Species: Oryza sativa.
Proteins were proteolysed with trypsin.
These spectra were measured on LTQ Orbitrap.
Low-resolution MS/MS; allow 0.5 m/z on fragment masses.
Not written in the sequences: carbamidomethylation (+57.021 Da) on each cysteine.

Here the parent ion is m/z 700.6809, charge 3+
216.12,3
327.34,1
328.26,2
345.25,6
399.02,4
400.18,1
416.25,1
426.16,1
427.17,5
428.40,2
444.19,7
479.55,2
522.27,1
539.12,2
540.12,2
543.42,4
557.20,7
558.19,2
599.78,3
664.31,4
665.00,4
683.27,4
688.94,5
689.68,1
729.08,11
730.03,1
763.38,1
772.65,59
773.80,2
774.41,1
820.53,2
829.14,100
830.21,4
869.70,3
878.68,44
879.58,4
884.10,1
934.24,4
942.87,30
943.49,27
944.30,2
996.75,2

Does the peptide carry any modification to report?
Modifications to report: none.

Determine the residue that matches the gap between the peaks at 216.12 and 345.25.
Gap 129.13: glutamate (E), residue mass 129.04.

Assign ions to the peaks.
b2 = 216.12, b3 = 345.25, b4-17 = 427.17, b4 = 444.19, y9^2 = 543.42, y10^2 = 599.78, y11^2 = 664.31, y12^2 = 729.08, y13^2 or b13^2 = 772.65, y14^2 = 829.14, y15^2 = 878.68, y16^2 = 942.87

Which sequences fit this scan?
{"TNEVLSEEIQERDEPALK": "confident, 99%"}

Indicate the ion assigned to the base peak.
At m/z 829.14: y14^2, corresponding to the last 14 residues (LSEEIQERDEPALK), charge 2+.

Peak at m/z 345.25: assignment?
m/z 345.25 corresponds to b3, i.e. the first 3 residues (TNE), charge 1+.

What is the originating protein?
Nucleosome assembly protein 1;1 (NAP1;1, Q5VND6), residues 144 to 161.

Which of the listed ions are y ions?
y9, y10, y11, y12, y14, y15 and y16.